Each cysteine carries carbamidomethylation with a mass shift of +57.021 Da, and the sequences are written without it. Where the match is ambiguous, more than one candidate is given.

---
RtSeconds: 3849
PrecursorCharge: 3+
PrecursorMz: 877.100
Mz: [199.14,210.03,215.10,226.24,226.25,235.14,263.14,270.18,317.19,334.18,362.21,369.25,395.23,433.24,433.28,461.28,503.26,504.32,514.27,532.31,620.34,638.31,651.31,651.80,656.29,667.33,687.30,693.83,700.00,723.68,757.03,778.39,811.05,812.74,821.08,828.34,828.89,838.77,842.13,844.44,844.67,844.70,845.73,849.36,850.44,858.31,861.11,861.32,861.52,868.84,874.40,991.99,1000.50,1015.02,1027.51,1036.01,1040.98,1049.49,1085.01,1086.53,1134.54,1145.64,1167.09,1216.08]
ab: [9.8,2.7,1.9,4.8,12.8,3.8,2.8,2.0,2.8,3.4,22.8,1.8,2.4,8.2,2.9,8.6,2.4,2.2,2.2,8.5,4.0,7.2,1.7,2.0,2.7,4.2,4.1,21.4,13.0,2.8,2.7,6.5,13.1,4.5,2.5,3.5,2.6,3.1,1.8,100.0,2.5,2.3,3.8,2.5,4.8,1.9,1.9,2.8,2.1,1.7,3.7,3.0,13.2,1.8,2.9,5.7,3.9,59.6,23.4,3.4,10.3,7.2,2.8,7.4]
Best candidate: VVYVAPPRPPS(+79.97)PVREGSEEGSSPR - fairly high, 90%
Formula: C111H178N33O39P | Theoretical neutral mass: 2628.2697 Da | Intensity explained: 71% | Cleavages seen: 6 of 23 | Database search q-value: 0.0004 | Protein match: Vesicle-associated protein 1-2 (PVA12, Q9SHC8) | Protein's organism: Arabidopsis thaliana
Marked peaks:
- 503.26: y5
- 693.83: y13++
- 1049.49: y19++
- 1085.01: y20++
- 1134.54: y21++
- 1216.08: y22++
- 811.05: y22+++
- 199.14: b2
- 362.21: b3
- 461.28: b4
- 532.31: b5
- 1000.50: y19-H3PO4++
- 1040.98: y19-NH3++
- 1036.01: y20-H3PO4++
- 1167.09: y22-H3PO4++
- 1145.64: b11-H3PO4
- 1015.02: b19-H3PO4++
- 433.28: a4
- 504.32: a5
- 844.44: prec-H3PO4+++
- 235.14: int(VY-CO)
- 263.14: int(VY)
- 334.18: int(YVA)
- 433.24: int(VYVA)

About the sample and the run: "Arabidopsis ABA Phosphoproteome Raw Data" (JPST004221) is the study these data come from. The biological material was derived from Arabidopsis thaliana. Recorded for this sample: strain: Col-0; genotype: wild type; material: root; treatment: abscisic acid (ABA); dose: 50 µM; time: 0 min; extract: phosphopeptide enrichment (HAMMOC). For digestion, trypsin was used. Instrument: Q Exactive (fragmentation by HCD).